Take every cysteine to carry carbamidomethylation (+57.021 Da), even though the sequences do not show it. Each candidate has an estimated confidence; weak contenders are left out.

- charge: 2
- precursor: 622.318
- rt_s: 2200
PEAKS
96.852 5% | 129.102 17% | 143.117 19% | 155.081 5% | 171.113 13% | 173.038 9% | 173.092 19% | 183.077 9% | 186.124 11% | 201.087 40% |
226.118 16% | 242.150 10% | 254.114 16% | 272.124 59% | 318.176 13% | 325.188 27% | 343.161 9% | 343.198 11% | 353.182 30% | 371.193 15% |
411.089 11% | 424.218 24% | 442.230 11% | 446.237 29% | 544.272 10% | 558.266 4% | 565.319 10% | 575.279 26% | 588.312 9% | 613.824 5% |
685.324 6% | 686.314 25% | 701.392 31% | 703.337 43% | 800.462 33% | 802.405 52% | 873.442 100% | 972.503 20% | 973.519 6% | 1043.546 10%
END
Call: EAAVAVQEGANGK - 99%
Molecular formula: C51H86N16O20
Matched intensity: 77%
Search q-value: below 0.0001
Source protein: PvdL (pvdL, Q9I157)
Residues: 4149-4161
Protein's organism: Pseudomonas aeruginosa
Measured neutral mass: 1242.621 Da
Stretches of unproven order: E1-A2, G9-A10, N11-K13
Peak labels: y3 at 318.176 | y5 at 446.237 | y6 at 575.279 | y7 at 703.337 | y8 at 802.405 | y9 at 873.442 | y10 at 972.503 | y11 at 1043.546 | b2 at 201.087 | b3 at 272.124 | b4 at 371.193 | b5 at 442.230 | y1-H2O at 129.102 | y2-H2O at 186.124 | y7-H2O at 685.324 | y7-NH3 at 686.314 | b2-H2O at 183.077 | b3-H2O at 254.114 | b4-H2O at 353.182 | b5-H2O at 424.218 | a2 at 173.092 | a4 at 343.198 | int AV-CO at 143.117 | int AV at 171.113 | int AAV at 242.150
Looks chimeric with: DGSGKVIVEQGR (2+), giving b6 at 544.272 | y5 at 588.312 | y6 at 701.392 | y7 at 800.462

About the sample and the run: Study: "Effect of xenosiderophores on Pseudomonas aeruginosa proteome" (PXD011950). Sample organism: Pseudomonas aeruginosa PAO1. The sample: strain: PAO1; material: cell lysate; medium: iron-starvation medium. Proteins were digested with trypsin. Analysis was carried out on Q Exactive.